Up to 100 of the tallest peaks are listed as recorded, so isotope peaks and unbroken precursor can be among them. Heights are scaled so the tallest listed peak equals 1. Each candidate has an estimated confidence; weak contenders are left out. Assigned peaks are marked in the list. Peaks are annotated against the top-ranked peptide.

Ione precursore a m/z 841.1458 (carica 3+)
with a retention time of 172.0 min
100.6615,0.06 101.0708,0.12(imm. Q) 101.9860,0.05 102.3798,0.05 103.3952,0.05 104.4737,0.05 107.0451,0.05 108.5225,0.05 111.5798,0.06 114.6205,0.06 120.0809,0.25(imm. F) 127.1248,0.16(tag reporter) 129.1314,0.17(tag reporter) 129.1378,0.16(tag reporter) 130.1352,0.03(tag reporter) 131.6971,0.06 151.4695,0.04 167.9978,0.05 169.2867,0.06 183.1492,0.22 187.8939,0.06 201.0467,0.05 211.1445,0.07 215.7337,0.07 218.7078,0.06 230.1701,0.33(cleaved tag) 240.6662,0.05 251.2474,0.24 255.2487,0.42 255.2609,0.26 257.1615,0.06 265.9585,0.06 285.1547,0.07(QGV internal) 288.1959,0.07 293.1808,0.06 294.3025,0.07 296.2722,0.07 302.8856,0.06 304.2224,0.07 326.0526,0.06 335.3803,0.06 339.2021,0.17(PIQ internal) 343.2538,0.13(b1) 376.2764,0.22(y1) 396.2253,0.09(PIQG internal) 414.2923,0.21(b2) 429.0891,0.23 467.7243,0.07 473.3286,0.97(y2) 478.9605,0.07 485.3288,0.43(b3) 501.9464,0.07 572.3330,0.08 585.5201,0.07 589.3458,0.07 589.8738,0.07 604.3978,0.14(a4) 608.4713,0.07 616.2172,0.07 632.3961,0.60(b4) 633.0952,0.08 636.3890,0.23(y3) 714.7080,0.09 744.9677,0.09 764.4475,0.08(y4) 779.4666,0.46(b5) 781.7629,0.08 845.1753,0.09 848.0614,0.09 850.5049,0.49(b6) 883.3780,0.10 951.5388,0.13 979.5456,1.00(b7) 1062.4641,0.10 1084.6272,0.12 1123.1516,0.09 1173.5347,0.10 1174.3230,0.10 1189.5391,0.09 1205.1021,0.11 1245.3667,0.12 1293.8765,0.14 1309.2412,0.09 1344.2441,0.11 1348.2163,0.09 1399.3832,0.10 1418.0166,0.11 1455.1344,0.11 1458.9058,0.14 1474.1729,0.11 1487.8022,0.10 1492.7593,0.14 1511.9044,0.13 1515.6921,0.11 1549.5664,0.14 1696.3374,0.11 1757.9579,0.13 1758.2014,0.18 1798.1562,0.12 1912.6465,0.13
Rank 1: (tmt)-IAAFFAEPIQGVGGAVQYPK(tmt) (0.99)
Modifications: a TMT 6/10/11-plex tag on the N-terminus and a TMT 6/10/11-plex tag on K20
Monoisotopic mass: 2520.4146 Da
Precursor mass error: +0.4 ppm
Backbone bonds with an ion: 11 of 19
Neutral mass: 2520.416 Da
Residues the ladder does not order: P8-V16

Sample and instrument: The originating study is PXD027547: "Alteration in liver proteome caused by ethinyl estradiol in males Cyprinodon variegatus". Species sampled: Cyprinodon variegatus. Experimental condition: run type: fraction series; material: liver; sex: male; TMT mix: 5 ethinyl estradiol 100 ng/L pools and 5 solvent control (DMSO) pools; time: 7 days exposure. The digesting enzyme was trypsin. The spectra were recorded on LTQ Orbitrap Elite.